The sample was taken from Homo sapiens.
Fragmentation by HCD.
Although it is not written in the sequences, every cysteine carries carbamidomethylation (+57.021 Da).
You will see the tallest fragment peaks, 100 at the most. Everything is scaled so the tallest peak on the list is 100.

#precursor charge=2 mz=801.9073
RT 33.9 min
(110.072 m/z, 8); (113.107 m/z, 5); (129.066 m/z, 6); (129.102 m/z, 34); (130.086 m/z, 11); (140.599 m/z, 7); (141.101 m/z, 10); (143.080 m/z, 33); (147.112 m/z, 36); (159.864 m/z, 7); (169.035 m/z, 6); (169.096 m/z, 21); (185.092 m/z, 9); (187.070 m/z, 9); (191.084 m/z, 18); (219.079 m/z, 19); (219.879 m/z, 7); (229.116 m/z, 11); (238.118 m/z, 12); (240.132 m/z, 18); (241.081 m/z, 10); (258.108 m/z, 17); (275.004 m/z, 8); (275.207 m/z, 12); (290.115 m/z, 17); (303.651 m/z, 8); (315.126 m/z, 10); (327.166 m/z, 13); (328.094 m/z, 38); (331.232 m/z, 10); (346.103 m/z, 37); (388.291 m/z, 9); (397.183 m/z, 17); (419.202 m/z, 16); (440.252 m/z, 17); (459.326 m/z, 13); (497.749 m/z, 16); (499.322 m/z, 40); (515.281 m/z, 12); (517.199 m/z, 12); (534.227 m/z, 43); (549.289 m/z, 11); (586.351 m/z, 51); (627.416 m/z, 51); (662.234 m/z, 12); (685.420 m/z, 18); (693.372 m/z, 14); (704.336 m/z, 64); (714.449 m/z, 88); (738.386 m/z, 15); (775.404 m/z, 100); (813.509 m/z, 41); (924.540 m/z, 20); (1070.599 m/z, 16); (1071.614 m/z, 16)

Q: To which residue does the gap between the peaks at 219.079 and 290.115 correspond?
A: A residue mass of 71.037, that of alanine (A), matches the observed gap of 71.036.

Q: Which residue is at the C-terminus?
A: K (lysine).

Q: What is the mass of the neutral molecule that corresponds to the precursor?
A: Take the m/z, subtract 1.00728, multiply what remains by 2, and you get 1601.800 Da.

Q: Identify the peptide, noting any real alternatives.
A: SMADQEQVSPAAIKK (firm, 99%)

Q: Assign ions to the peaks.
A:
147.112	y1
275.207	y2
388.291	y3
459.326	y4
627.416	y6
714.449	y7
813.509	y8
219.079	b2
290.115	b3
662.234	b6
129.102	y1-H2O
130.086	y1-NH3
924.540	y9-NH3
191.084	a2
240.132	internal PAA
315.126	internal ADQ
327.166	internal SPAA

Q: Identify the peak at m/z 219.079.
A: m/z 219.079 = b2; the first 2 residues (SM), charge 1+.

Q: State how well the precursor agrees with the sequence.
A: Taking 801.9114 as the calculated m/z, the error equals -5.1 ppm.

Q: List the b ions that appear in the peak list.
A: b2, b3 and b6.